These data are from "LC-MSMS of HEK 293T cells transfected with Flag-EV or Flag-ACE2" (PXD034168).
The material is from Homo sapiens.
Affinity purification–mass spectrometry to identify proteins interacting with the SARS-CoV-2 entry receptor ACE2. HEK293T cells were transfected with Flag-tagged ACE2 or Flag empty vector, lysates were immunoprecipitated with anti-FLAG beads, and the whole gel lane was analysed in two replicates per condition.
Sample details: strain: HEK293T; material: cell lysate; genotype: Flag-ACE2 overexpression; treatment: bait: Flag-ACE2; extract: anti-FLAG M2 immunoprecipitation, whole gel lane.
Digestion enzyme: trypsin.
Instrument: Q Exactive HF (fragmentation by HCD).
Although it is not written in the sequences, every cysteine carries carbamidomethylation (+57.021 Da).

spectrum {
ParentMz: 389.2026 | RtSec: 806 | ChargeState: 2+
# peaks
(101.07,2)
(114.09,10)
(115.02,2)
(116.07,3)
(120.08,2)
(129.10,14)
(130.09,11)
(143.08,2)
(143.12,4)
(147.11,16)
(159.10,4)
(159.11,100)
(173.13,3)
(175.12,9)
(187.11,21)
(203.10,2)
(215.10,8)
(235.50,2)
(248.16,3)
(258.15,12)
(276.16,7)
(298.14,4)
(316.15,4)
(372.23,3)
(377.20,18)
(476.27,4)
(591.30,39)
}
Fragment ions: 159.11 -> a2 | 591.30 -> y5 | 187.11 -> b2 | 377.20 -> y3 | 147.11 -> y1 | 129.10 -> y1-H2O | 258.15 -> y2-H2O | 130.09 -> y1-NH3 | 215.10 -> int. VD | 276.16 -> y2 | 316.15 -> int. DVT | 298.14 -> int. DVT-H2O | 476.27 -> y4
Sequence: SVDVTEK [0.99]
Modified residues: none
Elemental formula: C32H56N8O14
Error: -1.2 ppm
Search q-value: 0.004
Neutral mass: 776.391 Da